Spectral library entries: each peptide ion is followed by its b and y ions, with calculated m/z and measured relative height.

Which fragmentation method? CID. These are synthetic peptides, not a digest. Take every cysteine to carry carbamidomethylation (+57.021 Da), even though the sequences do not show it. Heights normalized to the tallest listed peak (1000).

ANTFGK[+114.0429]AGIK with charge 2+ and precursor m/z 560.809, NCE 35
mz 186.0873 intensity 10 b2
mz 287.1350 intensity 20 b3
mz 317.2183 intensity 20 y3
mz 388.2554 intensity 50 y4
mz 468.2691 intensity 1000 y8^2
mz 487.7563 intensity 10 b9^2
mz 525.2905 intensity 30 y9^2
mz 630.3933 intensity 20 y5
mz 687.4148 intensity 130 y6
mz 733.3628 intensity 20 b6
mz 804.3999 intensity 10 b7
mz 834.4832 intensity 70 y7
mz 861.4213 intensity 10 b8
mz 935.5309 intensity 50 y8
mz 974.5054 intensity 20 b9

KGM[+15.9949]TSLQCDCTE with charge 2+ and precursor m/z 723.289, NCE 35
mz 249.1081 intensity 170 y2
mz 333.1591 intensity 40 b3
mz 409.1388 intensity 140 y3
mz 434.2068 intensity 70 b4
mz 461.7097 intensity 20 b8^2
mz 519.2231 intensity 150 b9^2
mz 521.2388 intensity 120 b5
mz 524.1657 intensity 120 y4
mz 599.2385 intensity 90 b10^2
mz 634.3229 intensity 660 b6
mz 649.7623 intensity 730 b11^2
mz 684.1964 intensity 730 y5
mz 762.3815 intensity 1000 b7
mz 812.2549 intensity 490 y6
mz 922.4121 intensity 480 b8
mz 925.3390 intensity 180 y7
mz 1012.3710 intensity 130 y8
mz 1037.4391 intensity 510 b9
mz 1113.4187 intensity 70 y9
mz 1197.4697 intensity 510 b10
mz 1260.4541 intensity 10 y10
mz 1298.5173 intensity 50 b11

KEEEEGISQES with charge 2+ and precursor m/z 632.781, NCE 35
mz 235.0925 intensity 60 y2
mz 258.1448 intensity 20 b2
mz 351.6507 intensity 20 b6^2
mz 363.1510 intensity 30 y3
mz 387.1874 intensity 30 b3
mz 450.1831 intensity 470 y4
mz 515.7380 intensity 40 b9^2
mz 516.2300 intensity 80 b4
mz 563.2672 intensity 30 y5
mz 580.2593 intensity 690 b10^2
mz 620.2886 intensity 120 y6
mz 645.2726 intensity 90 b5
mz 702.2941 intensity 40 b6
mz 749.3312 intensity 60 y7
mz 815.3781 intensity 1000 b7
mz 878.3738 intensity 40 y8
mz 902.4102 intensity 130 b8
mz 1007.4164 intensity 10 y9
mz 1030.4688 intensity 200 b9

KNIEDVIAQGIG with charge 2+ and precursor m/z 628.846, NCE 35
mz 246.1448 intensity 30 y3
mz 356.2292 intensity 30 b3
mz 374.2034 intensity 60 y4
mz 445.2405 intensity 180 y5
mz 485.2718 intensity 30 b4
mz 506.2771 intensity 30 b9^2
mz 534.7878 intensity 340 b10^2
mz 558.3246 intensity 100 y6
mz 591.3299 intensity 1000 b11^2
mz 600.2988 intensity 40 b5
mz 657.3930 intensity 20 y7
mz 699.3672 intensity 160 b6
mz 772.4199 intensity 10 y8
mz 812.4512 intensity 300 b7
mz 883.4883 intensity 120 b8
mz 901.4625 intensity 10 y9
mz 1011.5469 intensity 200 b9
mz 1068.5684 intensity 220 b10

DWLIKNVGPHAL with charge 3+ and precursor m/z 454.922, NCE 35
mz 219.1290 intensity 220 y4^2
mz 247.6397 intensity 20 y5^2
mz 297.1739 intensity 10 y6^2
mz 302.1135 intensity 360 b2
mz 328.6920 intensity 20 b5^2
mz 340.1979 intensity 30 y3
mz 354.1954 intensity 50 y7^2
mz 385.7134 intensity 40 b6^2
mz 415.1976 intensity 130 b3
mz 418.2429 intensity 160 y8^2
mz 435.2476 intensity 180 b7^2
mz 437.2507 intensity 630 y4
mz 463.7584 intensity 30 b8^2
mz 474.7849 intensity 450 y9^2
mz 494.2722 intensity 250 y5
mz 528.2817 intensity 60 b4
mz 531.3269 intensity 1000 y10^2
mz 580.8142 intensity 90 b10^2
mz 593.3406 intensity 30 y6
mz 616.3328 intensity 50 b11^2
mz 624.3666 intensity 20 y11^2
mz 656.3766 intensity 10 b5
mz 707.3835 intensity 30 y7
mz 770.4196 intensity 40 b6
mz 835.4785 intensity 10 y8

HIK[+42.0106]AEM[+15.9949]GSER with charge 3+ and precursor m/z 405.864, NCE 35
mz 126.0788 intensity 30 b2^2
mz 175.1190 intensity 30 y1
mz 211.1315 intensity 40 b3^2
mz 246.6501 intensity 40 b4^2
mz 251.1503 intensity 20 b2
mz 298.1288 intensity 210 y5^2
mz 304.1616 intensity 30 y2
mz 311.1714 intensity 200 b5^2
mz 362.6501 intensity 90 y6^2
mz 384.6891 intensity 1000 b6^2
mz 391.1936 intensity 110 y3
mz 398.1687 intensity 50 y7^2
mz 413.1998 intensity 20 b7^2
mz 421.2558 intensity 100 b3
mz 448.2150 intensity 510 y4
mz 456.7158 intensity 30 b8^2
mz 483.2215 intensity 10 y8^2
mz 492.2929 intensity 160 b4
mz 521.2371 intensity 10 b9^2
mz 595.2504 intensity 160 y5
mz 621.3355 intensity 160 b5
mz 724.2930 intensity 10 y6

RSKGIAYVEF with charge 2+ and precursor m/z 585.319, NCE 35
mz 166.0863 intensity 30 y1
mz 244.1404 intensity 50 b2
mz 295.1288 intensity 110 y2
mz 307.1927 intensity 50 b6^2
mz 372.2354 intensity 110 b3
mz 388.7243 intensity 100 b7^2
mz 394.1973 intensity 70 y3
mz 429.2568 intensity 120 b4
mz 438.2585 intensity 380 b8^2
mz 463.7527 intensity 10 y8^2
mz 502.7798 intensity 850 b9^2
mz 542.3409 intensity 280 b5
mz 557.2606 intensity 100 y4
mz 613.3780 intensity 270 b6
mz 628.2977 intensity 40 y5
mz 776.4413 intensity 430 b7
mz 798.4033 intensity 20 y7
mz 875.5098 intensity 1000 b8
mz 1004.5524 intensity 90 b9

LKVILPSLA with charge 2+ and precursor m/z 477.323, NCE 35
mz 203.1390 intensity 30 y2
mz 242.1863 intensity 60 b2
mz 290.1711 intensity 10 y3
mz 341.2547 intensity 40 b3
mz 376.2574 intensity 70 b7^2
mz 387.2238 intensity 1000 y4
mz 420.7813 intensity 10 y8^2
mz 432.7995 intensity 340 b8^2
mz 454.3388 intensity 680 b4
mz 500.3079 intensity 680 y5
mz 567.4229 intensity 950 b5
mz 613.3920 intensity 30 y6
mz 664.4756 intensity 30 b6
mz 712.4603 intensity 70 y7
mz 751.5076 intensity 80 b7
mz 864.5917 intensity 40 b8

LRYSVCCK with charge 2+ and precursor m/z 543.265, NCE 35
mz 270.1924 intensity 190 b2
mz 307.1435 intensity 540 y2
mz 310.1818 intensity 20 b5^2
mz 390.1971 intensity 70 b6^2
mz 433.2558 intensity 70 b3
mz 467.1741 intensity 510 y3
mz 470.2124 intensity 10 b7^2
mz 486.7231 intensity 130 y7^2
mz 520.2878 intensity 180 b4
mz 566.2425 intensity 110 y4
mz 619.3562 intensity 810 b5
mz 653.2745 intensity 140 y5
mz 779.3868 intensity 1000 b6
mz 816.3379 intensity 610 y6
mz 939.4175 intensity 540 b7
mz 972.4390 intensity 10 y7

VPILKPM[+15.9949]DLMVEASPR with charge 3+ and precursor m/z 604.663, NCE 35
mz 197.1284 intensity 38 b2
mz 272.1717 intensity 58 y2
mz 310.2125 intensity 38 b3
mz 324.7258 intensity 38 b6^2
mz 329.6796 intensity 96 y6^2
mz 359.2037 intensity 154 y3
mz 395.1998 intensity 77 y7^2
mz 398.2435 intensity 19 b7^2
mz 423.2966 intensity 58 b4
mz 430.2408 intensity 385 y4
mz 455.7570 intensity 77 b8^2
mz 509.2553 intensity 38 y9^2
mz 512.2990 intensity 327 b9^2
mz 551.3915 intensity 96 b5
mz 559.2834 intensity 673 y5
mz 577.8192 intensity 673 b10^2
mz 582.7730 intensity 115 y10^2
mz 627.3535 intensity 212 b11^2
mz 631.2994 intensity 96 y11^2
mz 658.3519 intensity 519 y6
mz 691.8748 intensity 231 b12^2
mz 695.3469 intensity 173 y12^2
mz 727.3933 intensity 135 b13^2
mz 751.8889 intensity 404 y13^2
mz 770.9093 intensity 77 b14^2
mz 789.3923 intensity 269 y7
mz 795.4797 intensity 38 b7
mz 808.4310 intensity 1000 y14^2
mz 819.4357 intensity 19 b15^2
mz 856.9573 intensity 423 y15^2
mz 902.4764 intensity 19 y8
mz 910.5067 intensity 38 b8
mz 1023.5907 intensity 58 b9
mz 1154.6312 intensity 96 b10
mz 1261.5916 intensity 19 y11

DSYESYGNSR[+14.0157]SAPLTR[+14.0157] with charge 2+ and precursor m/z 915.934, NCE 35
mz 500.3191 intensity 60 y4
mz 571.3562 intensity 40 y5
mz 625.3360 intensity 20 y11^2
mz 658.3882 intensity 100 y6
mz 666.2786 intensity 10 b12^2
mz 668.8521 intensity 160 y12^2
mz 745.2675 intensity 10 b6
mz 814.9050 intensity 30 y14^2
mz 858.4210 intensity 1000 y15^2
mz 1173.4807 intensity 20 b10
mz 1260.5127 intensity 20 b11
mz 1331.5498 intensity 70 b12
mz 1541.6866 intensity 20 b14
mz 1642.7344 intensity 50 b15

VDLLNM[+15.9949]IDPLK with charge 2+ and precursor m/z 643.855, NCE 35
mz 215.1026 intensity 20 b2
mz 260.1969 intensity 120 y2
mz 328.1867 intensity 200 b3
mz 357.2496 intensity 10 y3
mz 423.7231 intensity 20 y7^2
mz 441.2708 intensity 140 b4
mz 472.2766 intensity 20 y4
mz 480.2652 intensity 20 y8^2
mz 536.8072 intensity 310 y9^2
mz 555.3137 intensity 100 b5
mz 585.3607 intensity 160 y5
mz 594.3207 intensity 90 y10^2
mz 702.3491 intensity 160 b6
mz 732.3961 intensity 110 y6
mz 815.4332 intensity 20 b7
mz 846.4390 intensity 630 y7
mz 959.5230 intensity 240 y8
mz 1027.5128 intensity 1000 b9
mz 1072.6071 intensity 130 y9
mz 1140.5969 intensity 10 b10
mz 1187.6340 intensity 30 y10